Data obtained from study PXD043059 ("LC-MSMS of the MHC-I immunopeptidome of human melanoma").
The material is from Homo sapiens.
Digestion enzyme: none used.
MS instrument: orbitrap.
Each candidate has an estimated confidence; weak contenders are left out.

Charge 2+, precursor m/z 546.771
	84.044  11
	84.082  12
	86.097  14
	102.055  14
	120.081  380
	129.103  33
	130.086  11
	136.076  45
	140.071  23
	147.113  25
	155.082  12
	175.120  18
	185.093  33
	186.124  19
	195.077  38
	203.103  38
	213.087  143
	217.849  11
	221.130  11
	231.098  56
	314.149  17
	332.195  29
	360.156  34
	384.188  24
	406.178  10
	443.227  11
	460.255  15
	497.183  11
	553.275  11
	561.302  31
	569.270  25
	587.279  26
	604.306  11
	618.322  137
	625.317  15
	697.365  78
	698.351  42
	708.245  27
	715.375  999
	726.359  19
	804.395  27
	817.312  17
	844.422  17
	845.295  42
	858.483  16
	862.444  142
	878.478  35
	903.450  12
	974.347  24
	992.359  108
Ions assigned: 147.113 y1 +K | 332.195 y3 +GQ | 460.255 y4 +Q | 561.302 y5 +T | 618.322 y6 +G | 715.375 y7 +P | 862.444 y8 +F | 231.098 b2 +ET | 129.103 y1-H2O | 130.086 y1-NH3 | 443.227 y4-NH3 | 697.365 y7-H2O | 698.351 y7-NH3 | 213.087 b2-H2O | 360.156 b3-H2O | 102.055 a1 | 203.103 a2 | 155.082 int(PG) | 314.149 int(QGQ) | 384.188 int(PGTQ) | 569.270 int(PGTQGQ) | 84.044 imm. E-H2O | 84.082 imm. K-NH3 | 120.081 imm. F
Top hit: ETFPGTQGQK
Assignment confidence: confident, 99%
Elemental formula: C47H73N13O17 | Calculated monoisotopic mass: 1091.5247 Da | Matched intensity: 78% | Protein match: G-protein coupled receptor-associated sorting protein 2 (GPRASP2, Q96D09) | Location: 181-190 | Protein's organism: Homo sapiens | Measured neutral mass: 1091.527 Da